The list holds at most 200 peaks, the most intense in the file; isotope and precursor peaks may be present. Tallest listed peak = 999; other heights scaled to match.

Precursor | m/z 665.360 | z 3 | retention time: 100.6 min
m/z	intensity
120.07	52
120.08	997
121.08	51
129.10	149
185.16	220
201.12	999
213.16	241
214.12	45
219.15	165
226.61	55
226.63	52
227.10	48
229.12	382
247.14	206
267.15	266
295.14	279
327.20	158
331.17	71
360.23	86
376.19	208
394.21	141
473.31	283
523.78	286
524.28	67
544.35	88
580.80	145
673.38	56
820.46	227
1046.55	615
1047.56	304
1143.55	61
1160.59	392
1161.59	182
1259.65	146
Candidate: DLFFVLVNPEFEAPTKK, probability 0.99
Theoretical neutral mass: 1993.0561 Da
Matched intensity: 94%
Measured neutral mass: 1993.058 Da
Order taken from the database: D1-L2, F4-V7, P9-E10, P14-K17
What each peak is: 201.12 a2, 120.08 immonium F, 1046.55 y9, 1160.59 y10, 229.12 b2, 1047.56 y9 isotope, 523.78 y9^2+, 473.31 y4, 295.14 FF internal, 267.15 FF-28 internal, 213.16 VL internal, 820.46 y7, 185.16 VL-28 internal, 376.19 b3, 247.14 FV internal, 1161.59 y10 isotope, 219.15 FV-28 internal, 327.20 LVN internal, 129.10 y1-18, 580.80 y10^2+, 394.21 FFV internal, 544.35 y5, 360.23 FVL internal, 524.28 y9^2+ isotope, 673.38 y6, 121.08 immonium F isotope, 227.10 PE internal, 214.12 VN internal

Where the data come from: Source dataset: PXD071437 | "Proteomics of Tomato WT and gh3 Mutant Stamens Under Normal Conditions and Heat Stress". The sample was obtained from Solanum lycopersicum. Conditions of this sample: strain: Micro-Tom; material: stamens from 10 mm floral buds. The protease here was trypsin. Tandem mass spectra were obtained on Q Exactive.